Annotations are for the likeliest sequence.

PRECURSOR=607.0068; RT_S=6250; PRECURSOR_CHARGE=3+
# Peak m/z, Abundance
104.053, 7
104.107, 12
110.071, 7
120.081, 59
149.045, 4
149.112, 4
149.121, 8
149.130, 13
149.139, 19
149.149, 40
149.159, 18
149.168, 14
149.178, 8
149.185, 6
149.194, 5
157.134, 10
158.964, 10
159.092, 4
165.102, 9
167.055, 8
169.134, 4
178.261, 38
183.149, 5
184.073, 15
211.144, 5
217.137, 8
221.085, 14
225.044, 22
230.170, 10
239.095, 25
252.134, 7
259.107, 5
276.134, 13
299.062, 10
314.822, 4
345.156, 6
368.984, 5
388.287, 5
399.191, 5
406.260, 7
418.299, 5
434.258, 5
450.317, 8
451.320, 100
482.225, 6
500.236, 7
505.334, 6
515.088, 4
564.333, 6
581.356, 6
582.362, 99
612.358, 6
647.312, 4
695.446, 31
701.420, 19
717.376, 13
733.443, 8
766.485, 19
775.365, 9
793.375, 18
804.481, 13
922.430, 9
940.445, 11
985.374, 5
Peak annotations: 104.053 is imm. M; 120.081 is imm. F; 259.107 is b2-NH3; 276.134 is b2; 345.156 is b3-H2O; 451.320 is y1; 582.362 is y2; 647.312 is b6-NH3; 695.446 is y3; 766.485 is y4; 775.365 is b7-H2O; 793.375 is b7; 922.430 is b8-H2O; 940.445 is b8
Suggested sequence: FQSISTEFLALMK(tmtpro) - 99%
Chemical formula: C78[13C]7H136N16[15N]2O23S
Calculated monoisotopic mass: 1817.9922 Da
Error: +3.5 ppm
Share of listed intensity explained: 43%
Backbone bonds with an ion: 7 of 12
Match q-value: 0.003
Taxon: Mus musculus
Measured neutral mass: 1817.999 Da
Residues the ladder does not order: F1-Q2, S3-E7

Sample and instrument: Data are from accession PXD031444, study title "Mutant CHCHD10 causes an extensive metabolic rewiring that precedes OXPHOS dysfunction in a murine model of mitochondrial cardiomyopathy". The biological material was derived from Mus musculus. The digestion used trypsin. The peptide ions were fragmented by HCD; the mass spectrometer was Orbitrap Fusion Lumos.